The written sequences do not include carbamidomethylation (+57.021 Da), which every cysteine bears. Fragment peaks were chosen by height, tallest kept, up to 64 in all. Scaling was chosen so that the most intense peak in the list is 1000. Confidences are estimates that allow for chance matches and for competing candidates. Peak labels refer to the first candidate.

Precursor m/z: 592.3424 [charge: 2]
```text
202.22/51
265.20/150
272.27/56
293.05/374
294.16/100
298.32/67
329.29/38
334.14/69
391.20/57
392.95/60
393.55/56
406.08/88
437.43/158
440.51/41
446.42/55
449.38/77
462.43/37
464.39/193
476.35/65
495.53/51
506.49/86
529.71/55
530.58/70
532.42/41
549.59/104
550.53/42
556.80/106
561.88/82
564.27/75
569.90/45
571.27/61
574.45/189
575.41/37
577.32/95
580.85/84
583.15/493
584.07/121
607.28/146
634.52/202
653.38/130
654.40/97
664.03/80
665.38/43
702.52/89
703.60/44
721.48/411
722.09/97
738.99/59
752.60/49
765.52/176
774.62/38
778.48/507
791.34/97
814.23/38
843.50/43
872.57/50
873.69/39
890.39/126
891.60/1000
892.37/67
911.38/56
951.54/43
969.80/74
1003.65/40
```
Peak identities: y2 +LR(+6) at 294.16; y4 +AV at 464.39; y5 +L at 577.32; y6 +G at 634.52; y7 +S at 721.48; y8 +G at 778.48; y9 +L at 891.60; b2 +YE at 293.05; b3 +L at 406.08; b6 +GSG at 607.28; b8 +LA at 791.34; b9 +V at 890.39; y9-H2O 2+ at 437.43; a2 at 265.20; p-H2O 2+ at 583.15
Proposed peptides:
* YELGSGLAVLR(+6) (99%)
Modified residues: a heavy SILAC label on R11
Chemical formula: C47[13C]6H88N14O16
Bond coverage: 8 of 10
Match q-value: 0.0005
Measured neutral mass: 1182.670 Da
Order taken from the database: Y1-E2, L10-R11

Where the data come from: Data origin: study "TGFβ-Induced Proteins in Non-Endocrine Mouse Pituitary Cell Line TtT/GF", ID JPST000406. Derived from Mus musculus. The sample: strain: TtT/GF; material: cultured cells; silac mix: vehicle (light) and SB431542 TGFβ receptor I inhibitor (heavy); fraction: fraction 9. The protease used was trypsin. Instrument used: LTQ Orbitrap. Low-resolution MS/MS; allow 0.5 m/z on fragment masses.